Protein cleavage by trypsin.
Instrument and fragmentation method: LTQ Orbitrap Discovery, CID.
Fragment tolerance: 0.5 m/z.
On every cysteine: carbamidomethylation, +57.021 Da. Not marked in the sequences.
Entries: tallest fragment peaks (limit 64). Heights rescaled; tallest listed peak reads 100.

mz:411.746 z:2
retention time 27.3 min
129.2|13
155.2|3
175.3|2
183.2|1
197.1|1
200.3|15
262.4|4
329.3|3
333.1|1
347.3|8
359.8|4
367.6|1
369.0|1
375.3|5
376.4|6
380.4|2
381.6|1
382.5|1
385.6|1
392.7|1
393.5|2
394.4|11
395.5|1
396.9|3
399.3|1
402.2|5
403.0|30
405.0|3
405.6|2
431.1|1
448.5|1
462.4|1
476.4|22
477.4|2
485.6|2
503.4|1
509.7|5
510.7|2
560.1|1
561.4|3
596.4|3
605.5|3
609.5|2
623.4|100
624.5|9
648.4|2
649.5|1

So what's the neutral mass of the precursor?
It comes to 821.477 Da, via (m/z − 1.00728) × 2.

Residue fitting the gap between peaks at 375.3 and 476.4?
A difference of 101.1 is observed; it matches threonine (T), residue mass 101.0.

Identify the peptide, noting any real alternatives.
KAFTLSR (prob. 0.98)

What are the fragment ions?
| m/z | ion |
|---|---|
| 623.4 | y5 |
| 403.0 | precursor-18^2 |
| 476.4 | y4 |
| 200.3 | b2 |
| 624.5 | y5+i |
| 347.3 | b3 |
| 375.3 | y3 |
| 329.3 | b3-18 |
| 561.4 | b5 |
| 605.5 | y5-18 |
| 648.4 | b6 |
| 477.4 | y4+i |
| 649.5 | b6+i |

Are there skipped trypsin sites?
After K1; 1 in total.

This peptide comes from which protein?
Laminin subunit alpha-2 (Lama2, Q60675), residues 2419 to 2425.